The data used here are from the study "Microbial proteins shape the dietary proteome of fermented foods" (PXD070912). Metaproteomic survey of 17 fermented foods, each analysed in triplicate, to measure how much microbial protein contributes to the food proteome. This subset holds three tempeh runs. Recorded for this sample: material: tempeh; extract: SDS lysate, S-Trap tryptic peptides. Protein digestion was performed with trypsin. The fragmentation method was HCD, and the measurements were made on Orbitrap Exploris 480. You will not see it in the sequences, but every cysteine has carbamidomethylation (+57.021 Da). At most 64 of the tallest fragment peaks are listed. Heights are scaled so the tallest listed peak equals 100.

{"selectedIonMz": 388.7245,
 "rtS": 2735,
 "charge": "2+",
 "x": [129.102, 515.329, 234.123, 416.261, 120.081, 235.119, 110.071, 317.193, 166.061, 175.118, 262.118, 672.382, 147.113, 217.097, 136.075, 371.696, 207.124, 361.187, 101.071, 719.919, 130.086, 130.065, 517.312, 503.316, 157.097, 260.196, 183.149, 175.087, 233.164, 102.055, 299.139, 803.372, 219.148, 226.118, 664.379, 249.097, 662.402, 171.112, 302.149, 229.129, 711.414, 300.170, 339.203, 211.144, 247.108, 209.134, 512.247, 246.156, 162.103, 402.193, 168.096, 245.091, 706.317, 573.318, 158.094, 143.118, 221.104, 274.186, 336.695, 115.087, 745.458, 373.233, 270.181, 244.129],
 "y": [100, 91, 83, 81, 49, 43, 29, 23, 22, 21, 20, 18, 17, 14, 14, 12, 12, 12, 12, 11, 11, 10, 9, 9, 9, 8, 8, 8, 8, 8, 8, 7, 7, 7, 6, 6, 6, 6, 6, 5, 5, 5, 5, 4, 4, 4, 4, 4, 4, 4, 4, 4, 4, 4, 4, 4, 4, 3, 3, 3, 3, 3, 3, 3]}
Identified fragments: y1 175.12; y2 246.16; y3 317.19; y4 416.26; y5 515.33; y6 662.40; b2 262.12; b3 361.19; y1-NH3 158.09; y2-NH3 229.13; y3-NH3 300.17; b2-NH3 245.09; a2 234.12; internal VA-CO 143.12; internal VA 171.11; internal VVA 270.18; imm F 120.08
Putative peptide: NFVVAAR
Reliability: high, 99%
Mods: none
Molecular formula: C35H57N11O9
Precursor mass error: +0.5 ppm
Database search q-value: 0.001
Specificity: one end was not made by the enzyme